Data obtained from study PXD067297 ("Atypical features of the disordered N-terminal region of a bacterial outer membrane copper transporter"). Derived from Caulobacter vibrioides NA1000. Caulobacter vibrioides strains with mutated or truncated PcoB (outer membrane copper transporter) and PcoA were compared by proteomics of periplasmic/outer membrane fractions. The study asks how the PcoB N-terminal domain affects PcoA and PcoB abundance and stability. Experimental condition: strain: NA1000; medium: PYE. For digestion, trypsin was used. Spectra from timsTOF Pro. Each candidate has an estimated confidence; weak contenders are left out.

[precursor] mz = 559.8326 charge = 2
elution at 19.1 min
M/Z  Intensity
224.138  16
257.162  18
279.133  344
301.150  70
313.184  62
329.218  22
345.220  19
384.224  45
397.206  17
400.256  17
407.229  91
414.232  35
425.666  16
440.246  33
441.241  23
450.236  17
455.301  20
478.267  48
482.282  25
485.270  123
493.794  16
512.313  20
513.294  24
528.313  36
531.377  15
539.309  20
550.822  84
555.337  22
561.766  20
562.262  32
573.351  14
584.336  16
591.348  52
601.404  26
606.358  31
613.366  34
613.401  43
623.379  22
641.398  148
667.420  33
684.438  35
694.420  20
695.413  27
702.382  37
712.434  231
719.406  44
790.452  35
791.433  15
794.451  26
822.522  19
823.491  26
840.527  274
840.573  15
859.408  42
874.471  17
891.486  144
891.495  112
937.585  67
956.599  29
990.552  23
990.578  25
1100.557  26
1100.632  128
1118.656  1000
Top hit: KVTAQLAKPY - confident
Modified residues: none
Precursor mass error: +1.0 ppm
Observed mass: 1117.651 Da
Specificity: one end was not made by the enzyme
Stretches of unproven order: none
Labelled peaks: 279.133 (y2), 301.150 (int TAQ), 313.184 (int AQL), 329.218 (b3), 384.224 (int AQLA), 400.256 (b4), 407.229 (y3), 414.232 (int TAQL), 478.267 (y4), 528.313 (b5), 550.822 (prec-H2O++), 591.348 (y5), 613.401 (a6), 623.379 (b6-H2O), 641.398 (b6), 684.438 (a7), 694.420 (b7-H2O), 695.413 (b7-NH3), 702.382 (y6-NH3), 712.434 (b7), 719.406 (y6), 790.452 (y7), 822.522 (b8-H2O), 823.491 (b8-NH3), 840.527 (b8), 874.471 (y8-NH3), 891.495 (y8), 937.585 (b9), 990.552 (y9), 1118.656 (prec)